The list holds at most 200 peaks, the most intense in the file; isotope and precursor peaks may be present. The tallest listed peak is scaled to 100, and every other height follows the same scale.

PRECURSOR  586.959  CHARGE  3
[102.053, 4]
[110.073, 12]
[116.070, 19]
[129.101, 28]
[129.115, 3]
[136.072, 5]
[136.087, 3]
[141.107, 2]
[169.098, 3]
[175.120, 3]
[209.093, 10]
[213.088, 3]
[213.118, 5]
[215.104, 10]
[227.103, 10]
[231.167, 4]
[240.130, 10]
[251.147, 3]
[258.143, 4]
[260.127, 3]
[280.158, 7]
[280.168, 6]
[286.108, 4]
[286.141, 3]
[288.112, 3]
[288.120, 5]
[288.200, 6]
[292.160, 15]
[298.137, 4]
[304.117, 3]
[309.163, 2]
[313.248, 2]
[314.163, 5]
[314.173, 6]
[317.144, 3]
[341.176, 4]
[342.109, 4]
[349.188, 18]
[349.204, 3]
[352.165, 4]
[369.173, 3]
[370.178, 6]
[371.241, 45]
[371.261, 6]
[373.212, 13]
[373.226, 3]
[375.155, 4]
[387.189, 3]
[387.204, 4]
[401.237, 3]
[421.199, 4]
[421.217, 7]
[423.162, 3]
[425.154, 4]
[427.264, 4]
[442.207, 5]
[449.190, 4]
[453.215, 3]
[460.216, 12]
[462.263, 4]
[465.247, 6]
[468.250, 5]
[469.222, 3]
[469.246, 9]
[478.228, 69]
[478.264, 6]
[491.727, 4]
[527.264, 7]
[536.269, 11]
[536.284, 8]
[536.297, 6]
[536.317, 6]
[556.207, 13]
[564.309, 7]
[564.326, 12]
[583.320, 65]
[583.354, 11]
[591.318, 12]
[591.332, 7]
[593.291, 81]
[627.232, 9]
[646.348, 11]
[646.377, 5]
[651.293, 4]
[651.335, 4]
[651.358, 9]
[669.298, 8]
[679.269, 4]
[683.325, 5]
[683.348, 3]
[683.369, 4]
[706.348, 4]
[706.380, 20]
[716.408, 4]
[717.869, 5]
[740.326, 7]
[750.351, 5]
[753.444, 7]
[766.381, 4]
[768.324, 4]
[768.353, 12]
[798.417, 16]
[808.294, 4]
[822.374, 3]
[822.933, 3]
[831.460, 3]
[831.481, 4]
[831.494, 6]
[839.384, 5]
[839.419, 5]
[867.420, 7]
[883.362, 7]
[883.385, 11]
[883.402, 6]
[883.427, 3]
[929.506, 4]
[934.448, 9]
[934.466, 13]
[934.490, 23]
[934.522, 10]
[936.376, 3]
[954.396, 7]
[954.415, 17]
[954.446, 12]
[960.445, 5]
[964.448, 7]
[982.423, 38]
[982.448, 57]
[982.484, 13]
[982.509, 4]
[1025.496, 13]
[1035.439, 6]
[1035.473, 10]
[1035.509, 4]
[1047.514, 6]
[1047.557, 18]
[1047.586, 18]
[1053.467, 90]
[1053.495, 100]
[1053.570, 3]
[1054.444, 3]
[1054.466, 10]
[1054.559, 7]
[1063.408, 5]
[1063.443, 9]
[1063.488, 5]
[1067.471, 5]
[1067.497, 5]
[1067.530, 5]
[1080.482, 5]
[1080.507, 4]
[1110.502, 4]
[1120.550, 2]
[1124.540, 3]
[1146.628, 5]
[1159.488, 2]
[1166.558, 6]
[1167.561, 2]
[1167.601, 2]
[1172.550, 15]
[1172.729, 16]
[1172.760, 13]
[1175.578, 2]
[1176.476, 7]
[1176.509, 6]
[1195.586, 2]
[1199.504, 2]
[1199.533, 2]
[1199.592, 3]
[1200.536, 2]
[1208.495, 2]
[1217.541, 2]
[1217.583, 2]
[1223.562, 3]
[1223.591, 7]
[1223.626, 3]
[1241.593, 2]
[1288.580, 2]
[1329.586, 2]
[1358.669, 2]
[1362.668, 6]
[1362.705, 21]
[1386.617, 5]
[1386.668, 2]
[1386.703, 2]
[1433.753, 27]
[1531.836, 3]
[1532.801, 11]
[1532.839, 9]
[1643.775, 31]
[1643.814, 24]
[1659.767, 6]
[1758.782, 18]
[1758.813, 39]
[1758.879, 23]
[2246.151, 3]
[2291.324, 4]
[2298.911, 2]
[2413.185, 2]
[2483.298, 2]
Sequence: VDVIHSDTDALGYKEP [secure]
Monoisotopic mass: 1757.8472 Da
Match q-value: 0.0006
Protein: Lipase member H (LIPH, Q8WWY8)
Protein's organism: Homo sapiens
Measured neutral mass: 1757.855 Da
Stretches of unproven order: I4-H5, K14-E15
Peak annotations: 110.073 immonium H, 116.070 y1, 215.104 b2, 227.103 y2-H2O, 260.127 y4-NH3²⁺, 288.120 internal-TDA, 314.173 b3, 349.188 internal-GYK, 373.212 y3, 465.247 internal-DVIH, 478.228 internal-GYKE, 491.727 b9²⁺, 536.269 y4, 536.317 a5, 564.309 b5, 593.291 y5, 651.358 b6, 706.380 y6, 766.381 b7, 867.420 b8, 954.446 a9, 964.448 b9-H2O, 982.448 b9, 1025.496 a10, 1035.473 b10-H2O, 1053.495 b10, 1166.558 b11, 1167.561 b11 iso1, 1223.591 b12, 1386.668 b13, 1643.775 b15, 1659.767 y15

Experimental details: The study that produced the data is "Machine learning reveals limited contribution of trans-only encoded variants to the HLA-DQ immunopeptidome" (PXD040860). The sample analysed here came from Homo sapiens. The sample: run type: fraction series; strain: IHW09090; material: HLA-homozygous B lymphoblastoid cells; medium: RPMI with 15% fetal bovine serum and sodium pyruvate; extract: HLA-DQ-bound peptides (SPVL3 antibody affinity eluate); fraction: RP-HPLC fraction 19. Digestion enzyme: none used. Measured on TripleTOF 5600.